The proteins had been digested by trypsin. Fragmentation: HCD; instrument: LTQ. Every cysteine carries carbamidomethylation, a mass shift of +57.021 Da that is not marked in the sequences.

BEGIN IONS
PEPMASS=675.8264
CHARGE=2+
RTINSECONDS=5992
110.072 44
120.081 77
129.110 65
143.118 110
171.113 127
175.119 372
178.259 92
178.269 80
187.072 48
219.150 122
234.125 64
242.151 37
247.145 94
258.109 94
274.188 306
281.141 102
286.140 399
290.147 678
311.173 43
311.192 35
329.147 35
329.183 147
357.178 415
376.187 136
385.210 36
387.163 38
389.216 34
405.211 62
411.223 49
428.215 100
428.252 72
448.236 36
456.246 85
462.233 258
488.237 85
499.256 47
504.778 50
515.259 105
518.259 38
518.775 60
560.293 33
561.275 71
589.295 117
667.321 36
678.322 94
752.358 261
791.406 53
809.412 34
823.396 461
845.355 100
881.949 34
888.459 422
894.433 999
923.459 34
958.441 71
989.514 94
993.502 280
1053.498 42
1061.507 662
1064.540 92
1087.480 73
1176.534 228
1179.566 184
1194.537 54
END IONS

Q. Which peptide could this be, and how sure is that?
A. VFEIWDRDDR 0.99

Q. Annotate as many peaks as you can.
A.
290.147  y2
1061.507  b8
175.119  y1
1176.534  b9
376.187  b3
219.150  a2
845.355  y6-NH3
247.145  b2
488.237  y7 2+
120.081  immonium F
1087.480  y8-NH3
561.275  y4
958.441  y7-NH3
387.163  y3-H2O
Likely also present: VADAVAAYAEDVR (2+), giving b2 171.113, y2 274.188, b3 286.140, b4 357.178, y3 389.216, b5 456.246, y4 518.259, y5 589.295, y6 752.358, y7 823.396, y8 894.433, y9 993.502, y10 1064.540, y11 1179.566